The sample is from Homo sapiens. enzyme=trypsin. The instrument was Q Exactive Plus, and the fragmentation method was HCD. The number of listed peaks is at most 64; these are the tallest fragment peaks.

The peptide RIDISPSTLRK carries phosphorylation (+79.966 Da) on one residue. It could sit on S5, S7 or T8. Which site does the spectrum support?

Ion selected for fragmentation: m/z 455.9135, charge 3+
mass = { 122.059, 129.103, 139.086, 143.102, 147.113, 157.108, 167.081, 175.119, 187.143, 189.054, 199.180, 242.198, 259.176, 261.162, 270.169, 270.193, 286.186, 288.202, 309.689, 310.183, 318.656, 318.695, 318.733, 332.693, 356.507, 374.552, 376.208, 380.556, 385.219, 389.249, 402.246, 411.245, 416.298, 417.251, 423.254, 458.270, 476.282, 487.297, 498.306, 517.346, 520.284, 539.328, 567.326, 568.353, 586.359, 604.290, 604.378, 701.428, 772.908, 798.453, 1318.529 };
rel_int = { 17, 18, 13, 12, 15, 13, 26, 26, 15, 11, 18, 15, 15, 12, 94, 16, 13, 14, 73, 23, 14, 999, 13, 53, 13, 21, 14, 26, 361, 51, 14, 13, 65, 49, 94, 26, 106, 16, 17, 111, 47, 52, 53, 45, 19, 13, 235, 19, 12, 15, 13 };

Modification at S5 explains y5 at 604.378 and y6 at 701.428; modification at S7 does not. The ion evidence from y4 at 517.346, y5 at 604.378 and y6 at 701.428 matches a modified S5 and not a modification on T8. So it is S5: RIDIS[Phospho]PSTLRK.

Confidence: 99%
Assigned peaks:
mz,ion
129.103,y1-18
147.113,y1
242.198,a2
259.176,y4(2+)
270.193,b2
286.186,y2-17
332.693,b6-98(2+)
376.208,b7-98(2+)
385.219,b3
416.298,y3
423.254,prec-98(3+)
458.270,internal-STLR
498.306,b4
517.346,y4
567.326,b5-98
604.378,y5
701.428,y6